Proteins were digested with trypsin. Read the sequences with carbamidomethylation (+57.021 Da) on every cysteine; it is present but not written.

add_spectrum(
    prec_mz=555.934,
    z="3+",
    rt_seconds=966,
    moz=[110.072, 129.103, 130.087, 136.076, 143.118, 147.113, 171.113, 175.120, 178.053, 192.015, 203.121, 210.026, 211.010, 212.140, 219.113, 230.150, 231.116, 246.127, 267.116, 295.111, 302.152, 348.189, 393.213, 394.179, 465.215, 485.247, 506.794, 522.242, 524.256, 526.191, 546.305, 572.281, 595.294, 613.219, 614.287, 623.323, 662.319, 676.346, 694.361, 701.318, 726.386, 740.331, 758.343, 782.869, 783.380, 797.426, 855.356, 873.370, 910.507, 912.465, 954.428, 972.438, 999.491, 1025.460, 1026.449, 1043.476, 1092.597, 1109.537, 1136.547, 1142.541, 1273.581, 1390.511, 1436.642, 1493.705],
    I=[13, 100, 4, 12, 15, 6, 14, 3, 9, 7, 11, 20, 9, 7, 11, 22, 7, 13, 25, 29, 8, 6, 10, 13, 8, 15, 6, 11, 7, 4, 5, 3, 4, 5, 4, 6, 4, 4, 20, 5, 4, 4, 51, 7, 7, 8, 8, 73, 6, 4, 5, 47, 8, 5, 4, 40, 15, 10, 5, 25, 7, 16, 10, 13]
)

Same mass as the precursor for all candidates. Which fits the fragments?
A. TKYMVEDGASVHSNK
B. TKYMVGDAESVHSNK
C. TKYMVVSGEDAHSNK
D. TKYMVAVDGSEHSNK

TKYMVAVDGSEHSNK (D). In terms of matched b and y ions, the counts are 13 for A, 13 for B, 13 for C and 19 for D.

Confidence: very strong, 99%
Fragment ions: y1 (147.113), y3 (348.189), y4 (485.247), y5 (614.287), y6 (701.318), y7 (758.343), y8 (873.370), y9 (972.438), y10 (1043.476), y10 2+ (522.242), y11 (1142.541), y12 (1273.581), y13 (1436.642), y14 2+ (782.869), b2 (230.150), b3 (393.213), b4 (524.256), b5 (623.323), b6 (694.361), y1-H2O (129.103), y1-NH3 (130.087), y7-H2O (740.331), y8-H2O (855.356), y9-H2O (954.428), y10-H2O (1025.460), y10-NH3 (1026.449), b2-H2O (212.140), b6-H2O (676.346), internal VA-CO (143.118), internal VA (171.113), internal MV-CO (203.121), internal MV (231.116), internal YM-CO (267.116), internal YM (295.111), internal MVA (302.152), internal YMV (394.179), internal YMVA (465.215), immonium H (110.072), immonium Y (136.076)